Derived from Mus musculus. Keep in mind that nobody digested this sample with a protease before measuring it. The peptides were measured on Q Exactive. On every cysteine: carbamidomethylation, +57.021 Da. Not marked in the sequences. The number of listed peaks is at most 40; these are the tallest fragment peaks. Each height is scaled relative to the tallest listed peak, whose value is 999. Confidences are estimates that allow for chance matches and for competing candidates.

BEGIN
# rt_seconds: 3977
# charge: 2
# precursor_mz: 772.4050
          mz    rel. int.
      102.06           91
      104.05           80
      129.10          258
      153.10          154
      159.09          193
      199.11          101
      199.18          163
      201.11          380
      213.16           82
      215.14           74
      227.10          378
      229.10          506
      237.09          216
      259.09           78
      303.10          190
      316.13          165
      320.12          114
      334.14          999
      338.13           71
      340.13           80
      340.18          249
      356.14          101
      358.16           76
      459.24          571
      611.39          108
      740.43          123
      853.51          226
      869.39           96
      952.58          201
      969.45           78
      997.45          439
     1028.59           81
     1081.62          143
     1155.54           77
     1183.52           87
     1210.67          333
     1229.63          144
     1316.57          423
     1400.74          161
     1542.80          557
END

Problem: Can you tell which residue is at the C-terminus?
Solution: Serine (S).

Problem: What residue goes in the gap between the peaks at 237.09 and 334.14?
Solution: Here the gap is 97.05, a match for proline (P) with its residue mass of 97.05.

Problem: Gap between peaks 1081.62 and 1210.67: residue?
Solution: The difference is 129.05, which corresponds to glutamate (E), residue mass 129.04.

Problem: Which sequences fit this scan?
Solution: AKVVNVEIVEEPMS
Conf.: very high, 99%

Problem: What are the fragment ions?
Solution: 102.06 Imm-E | 104.05 Imm-M | 237.09 y2 | 316.13 y3-H2O | 334.14 y3 | 338.13 internal EEP-H2O | 356.14 internal EEP | 358.16 internal VEE | 611.39 b6 | 740.43 b7 | 853.51 b8 | 952.58 b9 | 1081.62 b10 | 1210.67 b11

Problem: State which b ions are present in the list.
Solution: b6, b7, b8, b9, b10 and b11.